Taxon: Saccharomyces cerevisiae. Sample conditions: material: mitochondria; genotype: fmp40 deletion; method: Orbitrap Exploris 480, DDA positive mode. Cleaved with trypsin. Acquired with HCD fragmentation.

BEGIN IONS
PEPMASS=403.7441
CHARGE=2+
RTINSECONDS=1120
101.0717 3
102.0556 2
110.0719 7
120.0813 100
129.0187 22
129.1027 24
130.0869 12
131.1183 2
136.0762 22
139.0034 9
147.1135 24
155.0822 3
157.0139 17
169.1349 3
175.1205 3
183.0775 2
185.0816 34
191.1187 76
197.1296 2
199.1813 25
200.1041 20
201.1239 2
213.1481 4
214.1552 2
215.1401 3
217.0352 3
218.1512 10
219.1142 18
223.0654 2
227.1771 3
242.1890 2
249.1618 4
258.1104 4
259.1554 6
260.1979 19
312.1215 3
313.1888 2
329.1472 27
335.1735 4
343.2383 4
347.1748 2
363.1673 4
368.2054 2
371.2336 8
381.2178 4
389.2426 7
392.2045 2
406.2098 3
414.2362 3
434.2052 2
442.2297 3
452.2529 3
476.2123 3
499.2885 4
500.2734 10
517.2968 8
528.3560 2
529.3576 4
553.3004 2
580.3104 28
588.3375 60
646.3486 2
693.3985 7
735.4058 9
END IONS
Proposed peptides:
1. IIGAAYAK (near certain)
Modified residues: none | Molecular formula: C38H63N9O10 | Theoretical neutral mass: 805.4698 Da | Mass error: +4.8 ppm | Matched intensity: 23% | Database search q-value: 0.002 | Precursor neutral mass: 805.474 Da | Residues whose order the peaks leave open: G3-A4
Assigned peaks: 147.1135 y1+, 218.1512 y2+, 381.2178 y3+, 452.2529 y4+, 580.3104 y6+, 693.3985 y7+, 227.1771 b2+, 129.1027 y1-H2O+, 130.0869 y1-NH3+, 201.1239 y2-NH3+, 199.1813 a2+, 136.0762 immonium Y